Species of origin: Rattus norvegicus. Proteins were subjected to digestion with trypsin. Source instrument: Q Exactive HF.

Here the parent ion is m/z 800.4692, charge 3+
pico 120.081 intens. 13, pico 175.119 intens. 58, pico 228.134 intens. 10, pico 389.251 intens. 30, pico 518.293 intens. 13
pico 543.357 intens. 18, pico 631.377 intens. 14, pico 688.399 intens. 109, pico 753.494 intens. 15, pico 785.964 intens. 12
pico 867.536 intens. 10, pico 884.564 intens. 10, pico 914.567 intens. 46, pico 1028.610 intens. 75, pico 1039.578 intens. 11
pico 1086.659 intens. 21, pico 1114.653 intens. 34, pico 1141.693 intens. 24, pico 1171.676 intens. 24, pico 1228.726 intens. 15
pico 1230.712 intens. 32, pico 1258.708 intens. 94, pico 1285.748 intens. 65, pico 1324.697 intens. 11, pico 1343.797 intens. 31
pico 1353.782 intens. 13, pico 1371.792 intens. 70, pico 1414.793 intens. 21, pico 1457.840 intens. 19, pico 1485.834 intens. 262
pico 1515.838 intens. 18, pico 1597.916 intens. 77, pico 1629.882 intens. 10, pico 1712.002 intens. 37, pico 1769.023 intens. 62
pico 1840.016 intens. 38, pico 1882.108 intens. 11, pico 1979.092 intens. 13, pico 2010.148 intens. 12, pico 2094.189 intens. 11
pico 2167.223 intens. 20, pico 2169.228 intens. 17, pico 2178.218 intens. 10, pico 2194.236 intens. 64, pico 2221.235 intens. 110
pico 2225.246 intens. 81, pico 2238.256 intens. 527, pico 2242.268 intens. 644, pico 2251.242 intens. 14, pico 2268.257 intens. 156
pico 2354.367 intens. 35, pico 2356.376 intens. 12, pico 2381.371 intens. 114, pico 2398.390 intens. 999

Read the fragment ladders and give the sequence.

The 3+ precursor ion, m/z 800.4692, has neutral mass 2398.386 Da.

Beginning at water plus a proton (19.018), read the y ions from the C-terminus:
y1 175.119: +156.101 = R
y3 389.251: +214.132 = a gap that fits L/I + T (order open)
y4 518.293: +129.042 = E
y5 631.377: +113.084 = L/I
y6 688.399: +57.022 = G
y8 914.567: +226.168 = a gap consistent with L/I + L/I
y9 1028.610: +114.043 = N
y10 1141.693: +113.083 = L/I
y11 1228.726: +87.033 = S
y12 1285.748: +57.022 = G
y13 1414.793: +129.045 = E
y14 1515.838: +101.045 = T
y15 1629.882: +114.044 = N
y17 1840.016: +210.134 = a gap that fits L/I + P (order open)
From the last y ion to the whole peptide (MH+): 559.38 = a gap that fits R + V, after taking off the terminal +304.21 (order open)

For the b series, read from the N-terminus and start from a proton (1.007):
b(n) 884.564: +883.557 = a gap that fits K(+304.21) + M(+15.99), after taking off the terminal +304.21 (order open)
b(n) 1114.653: +230.089 = a gap that fits E + T, or M + V (order open)
b(n) 1171.676: +57.023 = G
b(n) 1258.708: +87.032 = S
b(n) 1371.792: +113.084 = L/I
b(n) 1485.834: +114.042 = N
b(n) 1712.002: +226.168 = a gap consistent with L/I + L/I
b(n) 1769.023: +57.021 = G
b(n) 1882.108: +113.085 = L/I

What the steps support is [gap 559.38][gap 210.134]NTEGSLN[gap 226.168]GLE[gap 214.132]R; they leave the rest open. Mass does not tell L from I, so L stands for either.

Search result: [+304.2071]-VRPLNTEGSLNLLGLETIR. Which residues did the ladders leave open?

559.38: [+304.2071]-VR, 559.377 by calculation
210.134: PL, 210.137 by calculation
226.168: LL, 226.168 by calculation
214.132: TI, 214.132 by calculation
Total: 2398.387 Da calculated, 2398.386 Da from the precursor.

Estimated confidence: high
Marked peaks: 175.119: y1; 389.251: y3; 518.293: y4; 543.357: b2-17; 631.377: y5; 688.399: y6; 753.494: b4-17; 867.536: b5-17; 884.564: b5; 914.567: y8; 1028.610: y9; 1086.659: a7; 1114.653: b7; 1141.693: y10; 1171.676: b8; 1228.726: y11; 1230.712: a9; 1258.708: b9; 1285.748: y12; 1343.797: a10; 1353.782: b10-18; 1371.792: b10; 1414.793: y13; 1457.840: a11; 1485.834: b11; 1515.838: y14; 1629.882: y15; 1712.002: b13; 1769.023: b14; 1840.016: y17; 1882.108: b15; 1979.092: y18-17; 2094.189: b17-18